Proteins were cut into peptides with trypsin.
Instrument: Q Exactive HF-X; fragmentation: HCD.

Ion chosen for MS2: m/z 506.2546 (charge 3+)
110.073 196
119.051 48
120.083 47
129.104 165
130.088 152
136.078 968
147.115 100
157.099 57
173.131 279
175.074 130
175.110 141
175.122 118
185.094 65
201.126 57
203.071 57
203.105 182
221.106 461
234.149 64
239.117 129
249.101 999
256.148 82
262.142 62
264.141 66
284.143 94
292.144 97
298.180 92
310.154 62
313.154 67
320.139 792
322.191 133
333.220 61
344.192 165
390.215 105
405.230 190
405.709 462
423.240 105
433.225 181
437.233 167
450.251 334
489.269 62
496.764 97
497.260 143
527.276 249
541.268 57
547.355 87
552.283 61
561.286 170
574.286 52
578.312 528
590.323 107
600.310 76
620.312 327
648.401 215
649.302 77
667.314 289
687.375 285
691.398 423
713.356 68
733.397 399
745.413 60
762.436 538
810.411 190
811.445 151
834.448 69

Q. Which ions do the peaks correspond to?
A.
immonium H: 110.073
y1-H2O: 129.104
y1-NH3: 130.088
immonium Y: 136.078
y1: 147.115
b2-H2O: 221.106
b2: 239.117
y2: 262.142
b3-H2O: 292.144
b3: 310.154
PTN internal: 313.154
y6++: 344.192
b4-H2O: 405.230
b4: 423.240
y4: 489.269
PTNID internal: 541.268
b5: 552.283
y5: 590.323
b6-H2O: 649.302
b6: 667.314
y6: 687.375

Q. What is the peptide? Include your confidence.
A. HTAIEDYPTNIDK
Probability: 99%
Other candidates: n/a

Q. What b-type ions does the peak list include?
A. b2, b3, b4, b5 and b6.

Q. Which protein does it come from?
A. DUF1846 domain-containing protein (RAK27_14905, A0AAW9JT05, Carnobacterium maltaromaticum), residues 139 to 151.

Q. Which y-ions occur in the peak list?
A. y1, y2, y4, y5 and y6.